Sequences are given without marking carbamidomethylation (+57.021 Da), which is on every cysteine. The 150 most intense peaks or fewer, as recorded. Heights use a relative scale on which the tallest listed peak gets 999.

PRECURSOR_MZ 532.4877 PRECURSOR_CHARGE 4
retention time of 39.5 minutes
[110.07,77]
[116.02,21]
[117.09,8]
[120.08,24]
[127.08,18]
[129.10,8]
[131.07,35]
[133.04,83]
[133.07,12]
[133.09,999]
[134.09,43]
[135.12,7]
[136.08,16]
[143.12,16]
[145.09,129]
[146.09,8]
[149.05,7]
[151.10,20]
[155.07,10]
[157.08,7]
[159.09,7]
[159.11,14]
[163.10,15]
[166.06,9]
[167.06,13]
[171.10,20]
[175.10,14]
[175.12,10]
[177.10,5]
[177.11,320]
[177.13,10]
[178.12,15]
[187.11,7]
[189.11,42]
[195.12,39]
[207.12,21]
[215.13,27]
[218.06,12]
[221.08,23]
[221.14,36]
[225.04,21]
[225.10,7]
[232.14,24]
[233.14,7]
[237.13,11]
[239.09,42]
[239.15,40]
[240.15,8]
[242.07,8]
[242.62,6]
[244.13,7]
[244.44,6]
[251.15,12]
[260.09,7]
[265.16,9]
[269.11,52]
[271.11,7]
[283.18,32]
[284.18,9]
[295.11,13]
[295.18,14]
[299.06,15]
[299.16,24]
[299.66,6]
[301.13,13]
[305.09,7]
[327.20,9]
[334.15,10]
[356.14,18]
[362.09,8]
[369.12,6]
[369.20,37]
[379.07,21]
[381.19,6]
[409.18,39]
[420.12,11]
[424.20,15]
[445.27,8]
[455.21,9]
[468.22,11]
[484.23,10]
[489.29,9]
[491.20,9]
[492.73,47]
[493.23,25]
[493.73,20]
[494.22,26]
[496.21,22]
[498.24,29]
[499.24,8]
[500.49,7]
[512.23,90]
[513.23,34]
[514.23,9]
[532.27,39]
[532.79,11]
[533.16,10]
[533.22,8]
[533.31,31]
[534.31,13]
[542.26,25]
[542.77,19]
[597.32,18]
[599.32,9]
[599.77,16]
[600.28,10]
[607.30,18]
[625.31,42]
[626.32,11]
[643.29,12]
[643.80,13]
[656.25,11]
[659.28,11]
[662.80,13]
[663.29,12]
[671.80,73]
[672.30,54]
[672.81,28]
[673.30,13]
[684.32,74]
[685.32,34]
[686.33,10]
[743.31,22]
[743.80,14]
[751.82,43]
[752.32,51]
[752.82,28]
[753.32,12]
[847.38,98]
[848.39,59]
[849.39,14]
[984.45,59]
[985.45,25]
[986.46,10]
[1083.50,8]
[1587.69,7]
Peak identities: 175.12 (y1+); 232.14 (y2+); 369.20 (y3+); 498.24 (y4+); 684.32 (y5+); 847.38 (y6+); 424.20 (y6++); 984.45 (y7+); 492.73 (y7++); 1083.50 (y8+); 542.26 (y8++); 599.77 (y9++); 643.29 (y10++); 671.80 (y11++); 751.82 (y12++); 269.11 (b2+); 356.14 (b3+); 455.21 (b4+); 512.23 (b5+); 625.31 (b6+); 334.15 (y5-NH3++); 662.80 (y11-H2O++); 663.29 (y11-NH3++); 743.31 (y12-NH3++); 494.22 (b5-H2O+); 607.30 (b6-H2O+); 597.32 (a6+); 244.13 (int SVG); 260.09 (int GSD); 305.09 (int CGS); 381.19 (int HSVG); 420.12 (int CGSD); 110.07 (immonium H); 133.04 (immonium C(cam)); 136.08 (immonium Y); 159.09 (immonium W); 493.23 (y7++ isotope); 493.73 (y7++ 2nd isotope); 513.23 (b5+ isotope); 542.77 (y8++ isotope); 643.80 (y10++ isotope); 672.30 (y11++ isotope); 672.81 (y11++ 2nd isotope); 752.32 (y12++ isotope); 752.82 (y12++ 2nd isotope); 753.32 (y12++ 3rd isotope); 848.39 (y6+ isotope); 849.39 (y6+ 2nd isotope); 985.45 (y7+ isotope); 986.46 (y7+ 2nd isotope)
Best hit: MHSVGICGSDVHYWEHGR (prob. 99%)
Modifications: only the fixed ones; Formula: C91H131N29O27S2; Calculated mass: 2125.9211 Da; Precursor mass error: +0.3 ppm; Explained intensity: 36%; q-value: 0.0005; Protein match: Sorbitol dehydrogenase (Sord, Q64442); Location: 39-56; Order not fixed by the main ion series: M1-H2

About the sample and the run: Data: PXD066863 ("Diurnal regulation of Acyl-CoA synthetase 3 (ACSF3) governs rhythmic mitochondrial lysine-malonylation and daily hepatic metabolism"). Source species: Mus musculus. Sample conditions: material: liver; genotype: Acsf3 knockdown (sh-Acsf3); time: 21 hour; extract: anti-malonyl-lysine antibody enrichment; spike-in: heavy SILAC liver reference mix. The protein sample was treated with trypsin for digestion. The spectra come from Orbitrap Exploris 480, and fragmentation was by HCD.